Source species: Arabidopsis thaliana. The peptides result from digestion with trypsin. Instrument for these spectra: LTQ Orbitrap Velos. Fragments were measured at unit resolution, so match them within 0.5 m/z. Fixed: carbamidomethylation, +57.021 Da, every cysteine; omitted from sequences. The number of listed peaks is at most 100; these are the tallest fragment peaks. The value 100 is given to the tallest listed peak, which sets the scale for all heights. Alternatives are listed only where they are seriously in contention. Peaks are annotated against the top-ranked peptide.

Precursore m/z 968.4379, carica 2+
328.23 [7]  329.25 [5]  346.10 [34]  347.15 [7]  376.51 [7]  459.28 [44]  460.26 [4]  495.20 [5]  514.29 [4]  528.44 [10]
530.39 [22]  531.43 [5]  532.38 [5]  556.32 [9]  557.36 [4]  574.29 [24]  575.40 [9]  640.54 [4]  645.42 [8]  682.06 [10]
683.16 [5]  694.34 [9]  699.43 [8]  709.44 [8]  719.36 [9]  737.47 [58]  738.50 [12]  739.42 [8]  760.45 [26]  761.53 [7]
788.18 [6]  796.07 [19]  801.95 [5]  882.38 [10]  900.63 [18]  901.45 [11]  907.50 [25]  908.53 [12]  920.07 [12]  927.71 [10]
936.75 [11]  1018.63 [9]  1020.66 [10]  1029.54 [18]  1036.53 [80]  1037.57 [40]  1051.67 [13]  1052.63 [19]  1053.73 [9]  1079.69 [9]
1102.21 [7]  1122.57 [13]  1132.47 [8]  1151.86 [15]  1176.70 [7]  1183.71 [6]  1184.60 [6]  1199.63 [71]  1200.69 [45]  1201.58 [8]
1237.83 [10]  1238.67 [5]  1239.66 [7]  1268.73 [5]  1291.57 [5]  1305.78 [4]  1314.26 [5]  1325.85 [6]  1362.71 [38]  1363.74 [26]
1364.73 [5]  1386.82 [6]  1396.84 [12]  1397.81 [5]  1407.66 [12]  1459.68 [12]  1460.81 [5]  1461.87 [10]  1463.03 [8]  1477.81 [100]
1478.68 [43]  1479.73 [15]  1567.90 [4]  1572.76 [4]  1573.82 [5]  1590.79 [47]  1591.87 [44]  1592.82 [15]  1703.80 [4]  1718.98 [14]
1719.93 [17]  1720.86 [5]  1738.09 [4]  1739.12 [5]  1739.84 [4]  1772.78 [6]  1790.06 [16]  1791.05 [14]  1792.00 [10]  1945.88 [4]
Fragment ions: 530.39 (y5) | 645.42 (y6) | 760.45 (y7) | 907.50 (y8) | 1036.53 (y9) | 1199.63 (y10) | 1362.71 (y11) | 682.06 (y11^2) | 1477.81 (y12) | 1590.79 (y13) | 796.07 (y13^2) | 574.29 (b5) | 737.47 (b6) | 900.63 (b7) | 1029.54 (b8) | 1176.70 (b9) | 1291.57 (b10) | 1718.98 (b14) | 1790.06 (b15) | 1018.63 (y9-H2O) | 1719.93 (y14-H2O) | 556.32 (b5-H2O) | 719.36 (b6-H2O) | 882.38 (b7-H2O) | 1772.78 (b15-NH3) | 709.44 (a6) | 346.10 (y3 or b3) | 459.28 (y4 or b4) | 1459.68 (b12-H2O or y12-H2O) | 531.43 (y5 M+1) | 557.36 (b5-H2O M+1) | 575.40 (b5 M+1) | 738.50 (b6 M+1) | 761.53 (y7 M+1) | 901.45 (b7 M+1) | 908.53 (y8 M+1) | 1037.57 (y9 M+1) | 1200.69 (y10 M+1) | 1363.74 (y11 M+1) | 1478.68 (y12 M+1) | 1591.87 (y13 M+1) | 1791.05 (b15 M+1)
ID: [Delta:H(2)C(2)]-TAFIDYYEM[Oxidation]DDALQAK
Est. probability: 65%
Alternatives: none of these (35%)
Precursor neutral mass: 1934.861 Da